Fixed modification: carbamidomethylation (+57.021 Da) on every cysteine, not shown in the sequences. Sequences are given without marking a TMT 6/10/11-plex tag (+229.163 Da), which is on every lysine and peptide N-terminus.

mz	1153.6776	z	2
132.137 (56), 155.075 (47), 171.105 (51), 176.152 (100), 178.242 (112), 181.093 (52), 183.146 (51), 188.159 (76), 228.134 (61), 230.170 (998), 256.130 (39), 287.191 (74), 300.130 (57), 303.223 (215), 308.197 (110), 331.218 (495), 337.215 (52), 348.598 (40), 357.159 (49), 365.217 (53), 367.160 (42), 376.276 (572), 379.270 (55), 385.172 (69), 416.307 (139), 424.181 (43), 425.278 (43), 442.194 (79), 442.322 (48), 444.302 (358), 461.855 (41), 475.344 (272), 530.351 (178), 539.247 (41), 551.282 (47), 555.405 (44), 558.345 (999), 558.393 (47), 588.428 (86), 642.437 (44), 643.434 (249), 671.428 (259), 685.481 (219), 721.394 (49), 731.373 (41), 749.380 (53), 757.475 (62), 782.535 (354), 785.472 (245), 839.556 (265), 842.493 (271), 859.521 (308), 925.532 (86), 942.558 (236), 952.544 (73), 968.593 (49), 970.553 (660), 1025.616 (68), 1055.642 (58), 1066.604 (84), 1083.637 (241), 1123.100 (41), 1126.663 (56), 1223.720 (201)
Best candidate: TLNINGQIPTGEGPPLVK
Match probability: 99%
Elemental formula: C98[13C]8H178N24[15N]2O30
Calculated monoisotopic mass: 2305.3411 Da
Error: -0.2 ppm
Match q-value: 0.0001
From protein: Protein 4.1 (EPB41, P11171)
Protein's organism: Homo sapiens
Neutral mass: 2305.341 Da
Order not shown by the fragments: none
Ion assignments:
- 558.345: b(3)
- 230.170: cleaved tag
- 970.553: b(7)
- 376.276: y(1)
- 331.218: b(1)
- 444.302: b(2)
- 782.535: y(5)
- 475.344: y(2)
- 842.493: b(6)
- 839.556: y(6)
- 671.428: b(4)
- 643.434: a(4)
- 785.472: b(5)
- 1083.637: b(8)
- 942.558: a(7)
- 685.481: y(4)
- 303.223: a(1)
- 1223.720: y(10)
- 530.351: a(3)
- 416.307: a(2)
- 308.197: internal PPL
- 588.428: y(3)
- 1066.604: b(8)-NH3
- 442.194: internal PTGEG
- 952.544: b(7)-H2O
- 385.172: internal PTGE
- 1025.616: y(8)
- 757.475: a(5)
- 228.134: internal LN
- 1055.642: a(8)
- 300.130: internal NGQ
- 1126.663: y(9)
- 365.217: internal GPPL
- 968.593: y(7)
- 539.247: internal PTGEGP
- 256.130: internal PTG

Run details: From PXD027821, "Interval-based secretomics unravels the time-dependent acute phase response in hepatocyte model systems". Derived from Homo sapiens. The sample: material: secretome (cell culture supernatant). The proteins had been digested by trypsin. The peptides were measured on Q Exactive.